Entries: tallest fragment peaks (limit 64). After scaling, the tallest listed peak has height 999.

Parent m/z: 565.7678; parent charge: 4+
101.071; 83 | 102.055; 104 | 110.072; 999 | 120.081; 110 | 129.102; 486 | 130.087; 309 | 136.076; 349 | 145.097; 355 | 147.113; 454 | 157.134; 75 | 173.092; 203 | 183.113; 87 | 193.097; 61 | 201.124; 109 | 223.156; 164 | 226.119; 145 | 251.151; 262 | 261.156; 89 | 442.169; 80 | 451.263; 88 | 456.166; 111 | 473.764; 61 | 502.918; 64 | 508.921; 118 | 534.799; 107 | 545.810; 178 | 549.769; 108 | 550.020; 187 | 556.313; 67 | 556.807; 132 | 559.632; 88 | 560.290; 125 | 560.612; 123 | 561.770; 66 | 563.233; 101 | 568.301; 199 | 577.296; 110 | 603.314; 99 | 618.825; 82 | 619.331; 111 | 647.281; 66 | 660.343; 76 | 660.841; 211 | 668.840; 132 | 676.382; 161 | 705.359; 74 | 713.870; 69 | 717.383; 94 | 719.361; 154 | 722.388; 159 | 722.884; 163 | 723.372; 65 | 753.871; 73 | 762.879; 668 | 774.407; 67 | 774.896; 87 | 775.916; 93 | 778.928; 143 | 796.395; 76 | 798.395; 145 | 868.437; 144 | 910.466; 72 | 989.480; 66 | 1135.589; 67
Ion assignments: 110.072 = H immonium; 129.102 = y1-H2O; 147.113 = y1; 136.076 = Y immonium; 130.087 = y1-NH3; 568.301 = y10++; 550.020 = precursor-CH4SO++++ M+1; 868.437 = y7; 619.331 = y11++ M+1; 456.166 = b8++; 549.769 = precursor-CH4SO++++; 563.233 = b10++; 618.825 = y11++; 1135.589 = y10; 647.281 = b12++
Suggested sequence: HNNCM[+15.9949]ASHLTPAVYARLCDK [highly likely, 90%]
PTMs: oxidation on M5
Chemical formula: C94H150N30O29S3
Calculated mass: 2259.0347 Da
Mass error: +3.3 ppm
Matched intensity: 38%
Backbone bonds with an ion: 6 of 19
Source protein: Creatine kinase U-type, mitochondrial (Ckmt1, P30275)
Protein positions: 60-79
Species: Mus musculus
Neutral mass: 2259.042 Da

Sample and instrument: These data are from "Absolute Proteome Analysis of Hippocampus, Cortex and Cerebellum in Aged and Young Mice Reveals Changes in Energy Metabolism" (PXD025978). Taxon: Mus musculus. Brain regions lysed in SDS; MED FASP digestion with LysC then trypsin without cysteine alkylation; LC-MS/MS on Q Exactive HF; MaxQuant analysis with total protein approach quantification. Peptides were produced with trypsin as the protease. Precursors were fragmented using HCD; instrument: Q Exactive HF.